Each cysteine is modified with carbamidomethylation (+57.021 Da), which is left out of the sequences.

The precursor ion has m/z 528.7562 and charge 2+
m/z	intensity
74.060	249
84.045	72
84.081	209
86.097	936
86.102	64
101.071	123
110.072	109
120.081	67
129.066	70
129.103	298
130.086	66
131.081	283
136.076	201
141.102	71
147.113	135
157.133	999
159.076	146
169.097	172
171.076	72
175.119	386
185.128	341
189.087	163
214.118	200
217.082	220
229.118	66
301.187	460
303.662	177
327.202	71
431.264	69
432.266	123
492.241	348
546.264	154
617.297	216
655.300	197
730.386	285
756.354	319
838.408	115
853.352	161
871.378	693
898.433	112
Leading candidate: SADTAMYVAK (0.60); or something else (0.40)
Neutral mass: 1055.498 Da
Fragment matches: 147.113 (y1), 898.433 (y8), 159.076 (b2), 129.103 (y1-H2O), 130.086 (y1-NH3), 131.081 (a2), 74.060 (immonium T), 84.081 (immonium K-NH3), 136.076 (immonium Y)
Probably mixed in: AAAIIAGANER [z=2] - 175.119 (y1), 214.118 (b3), 327.202 (b4), 546.264 (y5), 617.297 (y6), 730.386 (y7)

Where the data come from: The analysed material came from Burkholderia sp. H5.7(2011). The sample: strain: SRS-46; genome: SAMN08567954; material: cells; treatment: uranyl nitrate; dose: 1000 µM uranium; time: 1 day; medium: 4 M medium with 0.04% yeast extract. Proteins were digested with trypsin. The peptides were measured on Q Exactive.